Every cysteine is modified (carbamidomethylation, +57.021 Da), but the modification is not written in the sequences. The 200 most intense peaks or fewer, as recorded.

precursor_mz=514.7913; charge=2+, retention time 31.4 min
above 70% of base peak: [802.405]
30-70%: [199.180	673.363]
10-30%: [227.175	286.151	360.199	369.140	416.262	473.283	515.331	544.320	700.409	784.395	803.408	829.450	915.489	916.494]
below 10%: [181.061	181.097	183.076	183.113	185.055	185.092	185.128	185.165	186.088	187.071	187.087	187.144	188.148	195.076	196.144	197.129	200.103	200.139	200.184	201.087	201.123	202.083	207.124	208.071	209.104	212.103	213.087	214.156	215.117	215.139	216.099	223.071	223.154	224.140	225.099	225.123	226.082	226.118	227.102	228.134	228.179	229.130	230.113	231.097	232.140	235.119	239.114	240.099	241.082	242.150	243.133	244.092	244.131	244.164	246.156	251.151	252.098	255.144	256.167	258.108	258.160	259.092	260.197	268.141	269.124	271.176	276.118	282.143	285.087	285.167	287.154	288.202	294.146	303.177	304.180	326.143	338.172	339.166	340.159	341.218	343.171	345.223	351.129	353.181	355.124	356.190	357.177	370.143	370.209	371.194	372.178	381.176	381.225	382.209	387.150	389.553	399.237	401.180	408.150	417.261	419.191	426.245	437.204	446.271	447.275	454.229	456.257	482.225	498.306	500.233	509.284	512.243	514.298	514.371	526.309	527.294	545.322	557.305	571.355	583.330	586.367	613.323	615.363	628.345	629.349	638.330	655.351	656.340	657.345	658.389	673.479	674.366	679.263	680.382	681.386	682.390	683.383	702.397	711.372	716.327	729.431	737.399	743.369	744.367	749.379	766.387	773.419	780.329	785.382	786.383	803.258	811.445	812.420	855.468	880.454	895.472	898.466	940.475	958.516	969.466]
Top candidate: LLEEQLQR 0.99
Modified residues: none
Precursor error: +1.8 ppm
Cleavages seen: 6 of 7
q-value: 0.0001
Organism: Leishmania mexicana
Order taken from the database: Q7-R8
Fragment matches:
199.18,a2
200.18,a2 iso1
214.16,int. QL-28
215.14,int. LE-28
225.12,int. LE-18
227.18,b2
228.18,b2 iso1
230.11,int. EQ-28
231.10,int. EE-28
240.10,int. EQ-18
241.08,int. EE-18
242.15,int. QL
243.13,int. LE
258.11,int. EQ
259.09,int. EE
285.17,y2-18
286.15,y2-17
287.15,y2-17 iso1
303.18,y2
304.18,y2 iso1
353.18,int. EQL-18
369.14,int. EEQ-18
370.14,int. EEQ-18 iso1
370.21,int. QLQ
371.19,int. EQL
372.18,int. LEE
387.15,int. EEQ
399.24,y3-17
416.26,y3
417.26,y3 iso1
500.23,int. LEEQ
526.31,y4-18
527.29,y4-17
544.32,y4
545.32,y4 iso1
613.32,b5
655.35,y5-18
656.34,y5-17
657.35,y5-17 iso1
673.36,y5
674.37,y5 iso1
784.40,y6-18
785.38,y6-17
786.38,y6-17 iso1
802.41,y6
803.41,y6 iso1
898.47,y7-17
915.49,y7
916.49,y7 iso1

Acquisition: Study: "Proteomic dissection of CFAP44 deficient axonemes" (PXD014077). The sample originates from Leishmania mexicana MHOM/GT/2001/U1103. Sample details: strain: MHOM/GT/2001/U1103 Cas9 T7; material: flagellar skeletons (axonemes) of promastigotes; genotype: parental (Cas9 T7); extract: detergent- and salt-insoluble flagellar skeleton fraction. Digestion of the proteins employed trypsin. Mass spectrometer Q Exactive, fragmentation HCD.